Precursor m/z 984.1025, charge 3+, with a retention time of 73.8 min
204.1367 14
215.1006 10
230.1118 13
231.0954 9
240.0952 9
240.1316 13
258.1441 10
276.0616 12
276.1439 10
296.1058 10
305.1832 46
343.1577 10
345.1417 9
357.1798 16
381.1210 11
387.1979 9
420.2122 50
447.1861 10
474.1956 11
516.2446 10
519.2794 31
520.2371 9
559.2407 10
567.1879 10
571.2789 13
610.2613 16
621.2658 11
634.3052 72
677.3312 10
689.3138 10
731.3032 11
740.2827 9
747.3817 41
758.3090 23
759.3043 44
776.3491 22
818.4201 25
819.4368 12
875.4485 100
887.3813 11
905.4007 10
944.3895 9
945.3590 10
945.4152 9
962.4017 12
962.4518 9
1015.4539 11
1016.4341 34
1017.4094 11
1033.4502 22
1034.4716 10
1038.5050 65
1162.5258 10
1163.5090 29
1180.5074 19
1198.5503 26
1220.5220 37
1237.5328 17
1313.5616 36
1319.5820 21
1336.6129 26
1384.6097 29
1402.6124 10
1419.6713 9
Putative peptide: QESFFHWAFGVTEADC[+57.0215]YGAIDVDTGK
Confidence in the match: 99%
PTMs: carbamidomethylation on C16; Formula: C133H184N32O43S; Monoisotopic mass: 2949.2916 Da; Precursor error: -2.0 ppm; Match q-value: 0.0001; Precursor neutral mass: 2949.286 Da; Stretches of unproven order: Q1-S3, F4-H6, T12-E13
Annotation: y2 = 204.1367, a2 = 230.1118, b2-H2O = 240.0952, int GVT = 258.1441, y3 = 305.1832, b3 = 345.1417, int GAID = 357.1798, int C[+57.0215]YG = 381.1210, y4 = 420.2122, b4-H2O = 474.1956, y5 = 519.2794, b10-H2O++ = 610.2613, b5-H2O = 621.2658, y6 = 634.3052, y7 = 747.3817, b6-NH3 = 759.3043, b6 = 776.3491, y8 = 818.4201, y9 = 875.4485, b7-H2O = 944.3895, b7 = 962.4017, b8-H2O = 1015.4539, b8-NH3 = 1016.4341, b8 = 1033.4502, y10 = 1038.5050, b9-H2O = 1162.5258, b9-NH3 = 1163.5090, b9 = 1180.5074, y11 = 1198.5503, b10-NH3 = 1220.5220, b10 = 1237.5328, y12 = 1313.5616, b11-NH3 = 1319.5820, b11 = 1336.6129, y13 = 1384.6097, b25++ = 1402.6124, b12-H2O = 1419.6713

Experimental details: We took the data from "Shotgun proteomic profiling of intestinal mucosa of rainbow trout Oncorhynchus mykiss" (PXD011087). This one is from Oncorhynchus mykiss. Posterior intestinal mucosa scraped, pooled from 3 fish, lysed in urea/thiourea/CHAPS buffer, FASP digestion with trypsin/Lys-C, iRT peptides spiked; microflow C18 LC on TripleTOF 5600+, information-dependent acquisition (Top-40) for library, SWATH for quantification. Recorded for this sample: material: posterior intestinal mucosa; treatment: Yersinia ruckeri biotype 1 (CSF007-82) bath exposure; time: 3 days post exposure; extract: FASP tryptic digest. The digesting enzyme was trypsin. Run on TripleTOF 5600.